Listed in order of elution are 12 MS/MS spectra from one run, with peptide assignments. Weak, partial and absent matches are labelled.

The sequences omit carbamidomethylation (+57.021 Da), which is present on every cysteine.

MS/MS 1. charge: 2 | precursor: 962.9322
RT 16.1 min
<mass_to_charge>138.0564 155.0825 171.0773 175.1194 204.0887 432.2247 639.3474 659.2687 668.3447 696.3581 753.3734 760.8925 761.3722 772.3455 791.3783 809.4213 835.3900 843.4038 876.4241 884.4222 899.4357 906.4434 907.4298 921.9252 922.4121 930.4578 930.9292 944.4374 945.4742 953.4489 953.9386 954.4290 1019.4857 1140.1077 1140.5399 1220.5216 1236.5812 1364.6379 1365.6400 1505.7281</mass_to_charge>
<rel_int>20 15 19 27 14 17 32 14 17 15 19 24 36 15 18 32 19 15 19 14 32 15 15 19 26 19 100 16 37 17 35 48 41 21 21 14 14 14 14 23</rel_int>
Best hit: EREDEIATM[Oxidation]ECINNGK - 0.90
Monoisotopic mass: 1923.8302 Da
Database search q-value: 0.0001
Fragment assignments: 432.22 is y4; 659.27 is b5; 772.35 is b6; 944.44 is b8; 1220.52 is b10; 930.93 is p-64(2+); 954.43 is p-17(2+)

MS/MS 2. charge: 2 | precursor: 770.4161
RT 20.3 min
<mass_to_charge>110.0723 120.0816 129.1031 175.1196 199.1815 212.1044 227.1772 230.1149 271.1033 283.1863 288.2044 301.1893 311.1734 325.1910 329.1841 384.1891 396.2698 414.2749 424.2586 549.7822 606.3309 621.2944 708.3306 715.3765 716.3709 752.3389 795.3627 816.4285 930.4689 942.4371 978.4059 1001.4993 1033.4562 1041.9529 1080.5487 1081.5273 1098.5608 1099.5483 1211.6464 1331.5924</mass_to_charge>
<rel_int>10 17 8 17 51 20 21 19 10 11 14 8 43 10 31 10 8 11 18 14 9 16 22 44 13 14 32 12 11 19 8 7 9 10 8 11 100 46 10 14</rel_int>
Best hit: GATVLPANTPGNVGSGK - 0.90
Monoisotopic mass: 1538.8053 Da
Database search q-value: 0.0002
Fragment assignments: 715.38 is y8; 816.43 is y9; 930.47 is y10; 1001.50 is y11; 1098.56 is y12; 549.78 is y12(2+); 1211.65 is y13; 606.33 is y13(2+); 230.11 is b3; 329.18 is b4; 129.10 is y1-18; 1080.55 is y12-18; 1081.53 is y12-17; 212.10 is b3-18; 311.17 is b4-18; 424.26 is b5-18; 301.19 is a4; 384.19 is internal-PANT
Likely interfering peptide: LLEGEDAHLSSSQFSSGSQSSR/3 at m/z 770.37, with 175.12 is y1; 227.18 is b2; 621.29 is y6; 708.33 is y7; 795.36 is y8; 942.44 is y9; 1331.59 is y13

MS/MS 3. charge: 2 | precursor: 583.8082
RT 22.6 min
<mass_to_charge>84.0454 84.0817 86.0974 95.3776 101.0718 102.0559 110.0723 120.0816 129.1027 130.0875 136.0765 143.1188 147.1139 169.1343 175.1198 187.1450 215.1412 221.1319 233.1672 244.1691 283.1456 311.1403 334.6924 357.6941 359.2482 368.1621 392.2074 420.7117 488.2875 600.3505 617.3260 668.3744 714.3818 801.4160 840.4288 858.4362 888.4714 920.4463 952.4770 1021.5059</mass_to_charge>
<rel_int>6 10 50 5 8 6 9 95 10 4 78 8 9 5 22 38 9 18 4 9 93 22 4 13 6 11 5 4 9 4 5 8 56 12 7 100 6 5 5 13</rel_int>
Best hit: TIEDTLM[Oxidation]TVK - 0.60 or something unlisted - 0.40
Fragment assignments: 147.11 is y1; 952.48 is y8; 215.14 is b2; 129.10 is y1-18; 130.09 is y1-17; 888.47 is y8-64; 187.15 is a2; 84.05 is imm(E-18); 84.08 is imm(K-17); 86.10 is imm(L/I); 102.06 is imm(E)
Likely interfering peptide: FYGSPEELAR/2 at m/z 584.79, with 175.12 is y1; 311.14 is b2; 368.16 is b3; 617.33 is y5; 714.38 is y6; 858.44 is y8

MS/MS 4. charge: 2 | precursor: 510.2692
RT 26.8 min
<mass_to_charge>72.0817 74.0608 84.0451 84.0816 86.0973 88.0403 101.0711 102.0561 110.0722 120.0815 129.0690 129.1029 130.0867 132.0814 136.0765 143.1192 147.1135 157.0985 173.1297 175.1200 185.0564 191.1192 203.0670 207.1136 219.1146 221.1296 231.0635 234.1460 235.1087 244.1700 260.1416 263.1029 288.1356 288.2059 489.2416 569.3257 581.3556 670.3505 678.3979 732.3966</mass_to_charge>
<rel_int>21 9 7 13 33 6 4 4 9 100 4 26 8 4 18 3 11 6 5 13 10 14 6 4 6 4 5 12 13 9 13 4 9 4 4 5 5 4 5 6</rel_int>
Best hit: TWYPEVPK - 0.99
Monoisotopic mass: 1018.5124 Da
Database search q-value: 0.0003
Fragment assignments: 147.11 is y1; 244.17 is y2; 732.40 is y6; 288.14 is b2; 129.10 is y1-18; 130.09 is y1-17; 74.06 is a1; 260.14 is a2; 72.08 is imm(V); 84.05 is imm(E-18); 84.08 is imm(K-17); 102.06 is imm(E); 136.08 is imm(Y)

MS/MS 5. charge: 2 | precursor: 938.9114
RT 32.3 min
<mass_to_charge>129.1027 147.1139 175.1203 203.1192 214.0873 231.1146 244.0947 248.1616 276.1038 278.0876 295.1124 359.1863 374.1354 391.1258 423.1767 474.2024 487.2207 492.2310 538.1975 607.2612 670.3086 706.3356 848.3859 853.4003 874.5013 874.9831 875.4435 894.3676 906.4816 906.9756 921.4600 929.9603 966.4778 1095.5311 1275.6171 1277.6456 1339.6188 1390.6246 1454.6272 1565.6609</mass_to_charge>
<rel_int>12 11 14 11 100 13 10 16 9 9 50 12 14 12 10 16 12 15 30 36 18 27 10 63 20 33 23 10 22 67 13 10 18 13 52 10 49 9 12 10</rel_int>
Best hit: FM[Oxidation]QDPM[Oxidation]EIFVDDETK - 0.99
Monoisotopic mass: 1875.7907 Da
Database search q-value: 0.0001
Fragment assignments: 147.11 is y1; 248.16 is y2; 492.23 is y4; 607.26 is y5; 706.34 is y6; 853.40 is y7; 966.48 is y8; 1095.53 is y9; 1339.62 is y11; 670.31 is y11(2+); 1454.63 is y12; 295.11 is b2; 423.18 is b3; 538.20 is b4; 129.10 is y1-18; 359.19 is y3-18; 1275.62 is y11-64; 1565.66 is y13-17; 231.11 is b2-64; 474.20 is b4-64; 244.09 is internal-QD; 276.10 is internal-M[Oxidation]Q

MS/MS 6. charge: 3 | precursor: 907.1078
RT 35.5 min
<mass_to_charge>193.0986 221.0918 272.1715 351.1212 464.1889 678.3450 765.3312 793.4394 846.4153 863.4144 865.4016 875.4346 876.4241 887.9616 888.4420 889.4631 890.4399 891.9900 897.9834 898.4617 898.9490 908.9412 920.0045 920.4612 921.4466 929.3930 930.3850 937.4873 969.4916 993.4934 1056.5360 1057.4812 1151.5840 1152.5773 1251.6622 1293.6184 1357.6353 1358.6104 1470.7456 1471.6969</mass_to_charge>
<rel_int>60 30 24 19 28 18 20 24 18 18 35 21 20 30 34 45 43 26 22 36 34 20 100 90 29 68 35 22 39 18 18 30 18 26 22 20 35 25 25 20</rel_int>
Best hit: GYENGNFVGPTIISNVKPNM[Oxidation]TCYK - 0.60 or something unlisted - 0.40
Fragment assignments: 929.39 is y7; 1057.48 is y8; 1357.64 is y11; 969.49 is y17(2+); 221.09 is b2; 1293.62 is y11-64; 193.10 is a2

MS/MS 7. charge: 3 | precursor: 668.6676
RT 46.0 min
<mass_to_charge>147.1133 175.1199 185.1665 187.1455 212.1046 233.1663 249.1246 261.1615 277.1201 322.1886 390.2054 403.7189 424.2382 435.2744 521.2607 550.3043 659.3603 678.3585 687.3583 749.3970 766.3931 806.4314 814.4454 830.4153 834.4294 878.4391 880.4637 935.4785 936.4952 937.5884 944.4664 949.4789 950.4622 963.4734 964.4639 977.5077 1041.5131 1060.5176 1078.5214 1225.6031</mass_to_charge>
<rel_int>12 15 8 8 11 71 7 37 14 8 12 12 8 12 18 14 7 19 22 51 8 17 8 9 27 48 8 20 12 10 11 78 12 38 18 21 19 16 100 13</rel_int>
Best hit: YVRPGGGFEPNFM[Oxidation]LFEK - 0.90
Monoisotopic mass: 2002.9611 Da
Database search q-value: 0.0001
Fragment assignments: 147.11 is y1; 830.42 is y6; 944.47 is y7; 1041.51 is y8; 521.26 is y8(2+); 687.36 is b7; 834.43 is b8; 963.47 is b9; 1060.52 is b10; 880.46 is y7-64; 977.51 is y8-64; 806.43 is a8; 935.48 is a9

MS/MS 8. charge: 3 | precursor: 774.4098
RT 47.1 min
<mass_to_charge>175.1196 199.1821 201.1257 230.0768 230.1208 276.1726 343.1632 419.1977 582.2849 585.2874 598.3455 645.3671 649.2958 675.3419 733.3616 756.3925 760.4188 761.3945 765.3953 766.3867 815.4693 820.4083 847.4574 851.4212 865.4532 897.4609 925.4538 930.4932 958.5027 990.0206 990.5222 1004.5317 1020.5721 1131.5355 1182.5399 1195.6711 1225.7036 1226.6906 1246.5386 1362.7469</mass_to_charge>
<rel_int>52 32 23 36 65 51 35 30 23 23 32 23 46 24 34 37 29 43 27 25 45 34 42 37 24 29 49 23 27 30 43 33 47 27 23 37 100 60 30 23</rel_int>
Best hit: NDLDAVALM[Oxidation]HPDGSAVVVVLNR - 0.90
Monoisotopic mass: 2320.1845 Da
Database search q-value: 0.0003
Fragment assignments: 175.12 is y1; 1225.70 is y12; 1362.75 is y13; 847.46 is y16(2+); 990.02 is y19(2+); 230.08 is b2; 343.16 is b3; 990.52 is y19(2+) 13C

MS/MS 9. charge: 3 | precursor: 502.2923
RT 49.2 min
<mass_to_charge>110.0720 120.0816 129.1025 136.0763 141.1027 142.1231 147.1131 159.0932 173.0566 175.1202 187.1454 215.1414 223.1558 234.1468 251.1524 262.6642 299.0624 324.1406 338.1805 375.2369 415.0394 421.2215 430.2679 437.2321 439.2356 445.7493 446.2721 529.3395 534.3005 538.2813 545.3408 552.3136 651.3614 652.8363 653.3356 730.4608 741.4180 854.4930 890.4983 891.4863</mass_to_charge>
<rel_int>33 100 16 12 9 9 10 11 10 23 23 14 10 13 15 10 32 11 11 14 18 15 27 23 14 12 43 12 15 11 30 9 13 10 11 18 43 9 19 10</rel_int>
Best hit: ITLWHIPDVPVSK - 0.99
Monoisotopic mass: 1503.8449 Da
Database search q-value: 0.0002
Fragment assignments: 147.11 is y1; 234.15 is y2; 430.27 is y4; 529.34 is y5; 741.42 is y7; 854.49 is y8; 215.14 is b2; 651.36 is b5; 129.10 is y1-18; 187.15 is a2; 437.23 is internal-LWH; 538.28 is internal-TLWH; 110.07 is imm(H); 159.09 is imm(W)

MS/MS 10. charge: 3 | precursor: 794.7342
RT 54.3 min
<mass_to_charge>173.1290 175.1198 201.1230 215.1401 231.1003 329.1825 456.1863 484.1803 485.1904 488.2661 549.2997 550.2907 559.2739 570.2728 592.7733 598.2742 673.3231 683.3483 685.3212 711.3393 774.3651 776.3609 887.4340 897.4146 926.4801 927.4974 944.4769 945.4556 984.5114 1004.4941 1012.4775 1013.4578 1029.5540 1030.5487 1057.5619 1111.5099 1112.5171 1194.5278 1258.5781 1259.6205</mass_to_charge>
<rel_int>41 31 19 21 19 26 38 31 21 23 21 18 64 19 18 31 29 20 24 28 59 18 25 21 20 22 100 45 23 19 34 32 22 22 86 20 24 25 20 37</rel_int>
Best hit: EEGWLAEHM[Oxidation]LILGITNPEGEK - 0.90
Monoisotopic mass: 2381.1573 Da
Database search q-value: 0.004
Fragment assignments: 559.27 is y5; 673.32 is y6; 774.37 is y7; 944.48 is y9; 1057.56 is y10; 926.48 is y9-18; 484.18 is b4-18; 1194.53 is b10-18; 231.10 is a2; 329.18 is internal-ITN

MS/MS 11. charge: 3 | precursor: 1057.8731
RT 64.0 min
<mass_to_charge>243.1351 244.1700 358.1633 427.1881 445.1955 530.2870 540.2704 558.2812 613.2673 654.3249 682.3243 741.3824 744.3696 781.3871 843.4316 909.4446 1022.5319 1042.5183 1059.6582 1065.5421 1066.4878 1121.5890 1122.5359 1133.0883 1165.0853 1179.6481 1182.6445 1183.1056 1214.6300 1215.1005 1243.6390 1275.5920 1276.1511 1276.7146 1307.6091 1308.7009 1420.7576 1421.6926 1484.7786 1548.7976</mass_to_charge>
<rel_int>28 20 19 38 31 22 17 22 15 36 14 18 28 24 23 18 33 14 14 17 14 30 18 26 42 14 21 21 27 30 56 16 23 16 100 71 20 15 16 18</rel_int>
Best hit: LEDSLWVSLTDQHVQLPM[Oxidation]AM[Oxidation]TAENLAVK - 0.90
Monoisotopic mass: 3170.5628 Da
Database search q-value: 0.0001
Fragment assignments: 654.32 is y12(2+); 1548.80 is y14; 1165.09 is y21(2+); 1214.63 is y22(2+); 243.14 is b2; 358.16 is b3; 445.20 is b4; 558.28 is b5; 744.37 is b6; 843.43 is b7; 1243.64 is y12-64; 1484.78 is y14-64; 1133.09 is y21-64(2+); 427.19 is b4-18; 540.27 is b5-18; 530.29 is a5

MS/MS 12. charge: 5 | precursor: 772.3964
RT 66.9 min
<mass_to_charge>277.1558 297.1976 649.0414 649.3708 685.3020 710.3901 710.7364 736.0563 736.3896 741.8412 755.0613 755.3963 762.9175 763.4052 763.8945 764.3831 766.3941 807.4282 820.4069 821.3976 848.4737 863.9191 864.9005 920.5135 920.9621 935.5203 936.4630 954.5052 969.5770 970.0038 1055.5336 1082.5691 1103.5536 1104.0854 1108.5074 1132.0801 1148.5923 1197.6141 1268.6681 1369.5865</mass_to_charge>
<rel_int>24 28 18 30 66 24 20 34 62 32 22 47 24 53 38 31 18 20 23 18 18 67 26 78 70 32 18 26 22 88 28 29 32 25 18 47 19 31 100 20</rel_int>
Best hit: DPNPM[Oxidation]HIDATFNIIGPGIVLSNPDRPCHQIDLFK - 0.60 or something unlisted - 0.40
Fragment assignments: 820.41 is y13(2+); 863.92 is y14(2+); 970.00 is y16(2+); 736.06 is y19(3+); 1132.08 is y20(2+); 755.06 is y20(3+); 1369.59 is b12; 685.30 is b12(2+); 741.84 is b13(2+); 277.16 is y2-17; 736.39 is y19(3+) 13C; 755.40 is y20(3+) 13C

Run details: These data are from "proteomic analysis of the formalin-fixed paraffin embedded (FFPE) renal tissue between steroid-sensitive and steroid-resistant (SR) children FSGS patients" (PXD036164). The biological source of the sample is Homo sapiens. Recorded for this sample: material: kidney biopsy, formalin-fixed paraffin-embedded; clinical group: focal segmental glomerulosclerosis (children). Proteins were cut into peptides with trypsin. Mass spectrometer: Q Exactive HF. Fragmentation method: HCD.